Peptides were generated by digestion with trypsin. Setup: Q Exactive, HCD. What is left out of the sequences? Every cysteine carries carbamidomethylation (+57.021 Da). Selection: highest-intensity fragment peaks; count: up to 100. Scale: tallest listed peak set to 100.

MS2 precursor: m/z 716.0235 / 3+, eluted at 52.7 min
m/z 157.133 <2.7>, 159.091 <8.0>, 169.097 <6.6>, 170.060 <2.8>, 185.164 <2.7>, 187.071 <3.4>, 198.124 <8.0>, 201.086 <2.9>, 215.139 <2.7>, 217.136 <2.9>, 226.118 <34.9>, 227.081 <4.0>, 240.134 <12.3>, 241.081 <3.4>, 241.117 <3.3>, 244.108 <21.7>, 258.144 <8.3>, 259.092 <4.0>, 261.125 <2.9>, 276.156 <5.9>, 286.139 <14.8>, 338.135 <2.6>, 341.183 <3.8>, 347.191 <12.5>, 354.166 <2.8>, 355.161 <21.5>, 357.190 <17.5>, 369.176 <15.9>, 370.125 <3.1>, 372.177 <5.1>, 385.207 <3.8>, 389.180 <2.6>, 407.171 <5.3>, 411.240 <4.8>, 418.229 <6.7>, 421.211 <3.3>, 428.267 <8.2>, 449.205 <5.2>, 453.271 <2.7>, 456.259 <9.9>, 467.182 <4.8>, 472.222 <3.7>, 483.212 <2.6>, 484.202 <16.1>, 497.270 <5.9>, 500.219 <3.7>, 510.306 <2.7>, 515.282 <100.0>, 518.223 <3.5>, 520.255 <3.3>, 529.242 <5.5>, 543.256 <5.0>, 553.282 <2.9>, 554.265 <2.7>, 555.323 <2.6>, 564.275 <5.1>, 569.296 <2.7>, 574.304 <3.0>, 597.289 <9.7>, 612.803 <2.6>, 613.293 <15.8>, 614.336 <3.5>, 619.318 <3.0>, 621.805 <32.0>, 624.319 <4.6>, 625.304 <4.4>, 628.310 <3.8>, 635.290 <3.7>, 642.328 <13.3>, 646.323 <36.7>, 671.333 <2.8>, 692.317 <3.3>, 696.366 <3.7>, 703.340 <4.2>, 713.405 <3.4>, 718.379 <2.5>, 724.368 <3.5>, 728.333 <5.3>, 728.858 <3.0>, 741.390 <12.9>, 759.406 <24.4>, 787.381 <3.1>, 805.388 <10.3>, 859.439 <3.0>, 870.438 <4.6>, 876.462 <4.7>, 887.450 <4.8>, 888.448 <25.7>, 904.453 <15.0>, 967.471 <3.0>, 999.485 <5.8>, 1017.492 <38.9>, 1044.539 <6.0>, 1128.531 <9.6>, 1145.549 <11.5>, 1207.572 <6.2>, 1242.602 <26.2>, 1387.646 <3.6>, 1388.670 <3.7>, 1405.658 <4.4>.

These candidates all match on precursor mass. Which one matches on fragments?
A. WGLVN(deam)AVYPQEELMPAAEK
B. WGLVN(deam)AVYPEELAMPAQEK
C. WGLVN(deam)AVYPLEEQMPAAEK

Candidate A. The number of matched b and y ions is 21 for A, 13 for B and 17 for C.

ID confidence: firm
Peak annotations: 159.09 imm. W, 169.10 int. PA, 187.07 int. N(deam)A, 198.12 int. PQ-28, 201.09 int. AE, 226.12 int. PQ, 240.13 int. PAA, 241.08 int. EE-18, 244.11 b2, 258.14 y5^2, 259.09 int. EE, 261.13 int. YP, 276.16 y2, 286.14 int. VN(deam)A, 347.19 y3, 354.17 int. EEL-18, 355.16 int. PQE, 357.19 b3, 369.18 int. PAAE, 372.18 int. EEL, 385.21 int. GLVN(deam), 389.18 int. YPQ, 418.23 y4, 428.27 a4, 449.21 int. N(deam)AVY, 456.26 b4, 484.20 int. PQEE, 497.27 y5-18, 515.28 y5, 518.22 int. YPQE, 553.28 b5-18, 554.27 b5-17, 564.28 y10-18^2, 597.29 y16^3, 612.80 y11-18^2, 613.29 y11-17^2, 621.81 y11^2, 624.32 b6-18, 628.31 y6-18, 642.33 b6, 646.32 y6, 703.34 y12^2, 724.37 b7-17, 741.39 b7, 759.41 y7, 870.44 y8-18, 876.46 a8, 888.45 y8, 904.45 b8, 999.49 y9-18, 1017.49 y9, 1128.53 y10-17, 1145.55 y10, 1242.60 y11, 1387.65 b12, 1405.66 y12